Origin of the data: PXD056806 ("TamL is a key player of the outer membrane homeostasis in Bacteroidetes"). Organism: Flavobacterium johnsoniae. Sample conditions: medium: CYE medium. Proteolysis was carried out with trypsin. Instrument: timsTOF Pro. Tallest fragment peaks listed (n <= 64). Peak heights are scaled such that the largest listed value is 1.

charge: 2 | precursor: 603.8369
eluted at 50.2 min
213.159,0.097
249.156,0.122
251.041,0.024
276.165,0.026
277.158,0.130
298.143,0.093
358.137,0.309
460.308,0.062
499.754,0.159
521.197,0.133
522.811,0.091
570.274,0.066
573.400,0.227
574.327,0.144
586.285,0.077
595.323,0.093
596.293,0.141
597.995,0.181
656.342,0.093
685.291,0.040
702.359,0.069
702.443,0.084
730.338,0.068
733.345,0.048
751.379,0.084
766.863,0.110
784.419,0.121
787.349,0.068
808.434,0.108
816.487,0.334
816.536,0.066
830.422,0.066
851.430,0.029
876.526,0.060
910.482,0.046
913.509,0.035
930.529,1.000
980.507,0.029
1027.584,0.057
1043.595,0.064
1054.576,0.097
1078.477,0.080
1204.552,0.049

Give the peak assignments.
| m/z | ion |
|---|---|
| 573.400 | y5 |
| 702.443 | y6 +E |
| 816.487 | y7 +N |
| 930.529 | y8 +N |
| 277.158 | b2 +YI |
| 913.509 | y8-NH3 |
| 730.338 | b6-NH3 |
| 213.159 | int LV |
| 358.137 | int NNE |

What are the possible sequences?
YINNELVLTK (99%)

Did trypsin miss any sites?
Missed cleavages: none.

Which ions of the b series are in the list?
b2.

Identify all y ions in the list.
y5, y6, y7 and y8.